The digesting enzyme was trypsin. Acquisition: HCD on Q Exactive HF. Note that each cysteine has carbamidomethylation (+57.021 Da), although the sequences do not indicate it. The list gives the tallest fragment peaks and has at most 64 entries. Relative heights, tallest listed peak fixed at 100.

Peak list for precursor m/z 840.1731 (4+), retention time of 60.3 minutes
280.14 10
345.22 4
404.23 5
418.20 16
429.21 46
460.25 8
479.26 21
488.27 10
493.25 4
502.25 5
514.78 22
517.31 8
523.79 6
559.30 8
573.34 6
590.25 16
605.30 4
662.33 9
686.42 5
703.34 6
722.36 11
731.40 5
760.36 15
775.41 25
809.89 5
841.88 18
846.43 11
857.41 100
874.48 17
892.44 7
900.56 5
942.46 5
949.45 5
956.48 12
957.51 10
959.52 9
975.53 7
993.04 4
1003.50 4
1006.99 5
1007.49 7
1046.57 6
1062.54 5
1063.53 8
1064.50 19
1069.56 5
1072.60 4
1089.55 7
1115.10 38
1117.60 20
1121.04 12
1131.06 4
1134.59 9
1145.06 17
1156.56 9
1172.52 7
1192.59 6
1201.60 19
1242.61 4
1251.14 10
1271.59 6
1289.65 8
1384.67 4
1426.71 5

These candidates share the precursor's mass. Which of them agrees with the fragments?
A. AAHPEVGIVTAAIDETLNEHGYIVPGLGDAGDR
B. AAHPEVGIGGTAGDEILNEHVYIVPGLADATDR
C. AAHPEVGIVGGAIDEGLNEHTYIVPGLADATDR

A. Compare the matched b and y ions: 31 for A, 5 for B and 7 for C.

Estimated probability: 99%
Fragment assignments: 857.41: y9, 429.21: y9^2, 775.41: b8, 514.78: b11-H2O^2, 479.26: b10-H2O^2, 1117.60: b12, 1201.60: b23^2, 1064.50: y20^2, 1145.06: b22^2, 874.48: b9, 418.20: y4, 590.25: y6, 760.36: y8, 956.48: y10, 1121.04: y21^2, 957.51: b10-H2O, 488.27: b10^2, 280.14: b3, 1251.14: b24^2, 1156.56: y22^2, 662.33: b7, 1289.65: y13, 1063.53: b21^2, 559.30: b12^2, 1007.49: y19^2+i, 975.53: b10, 1046.57: b11, 523.79: b11^2, 703.34: y7, 1069.56: y11, 1426.71: y14, 942.46: y18^2, 1006.99: y19^2, 605.30: b6, 1242.61: y24^2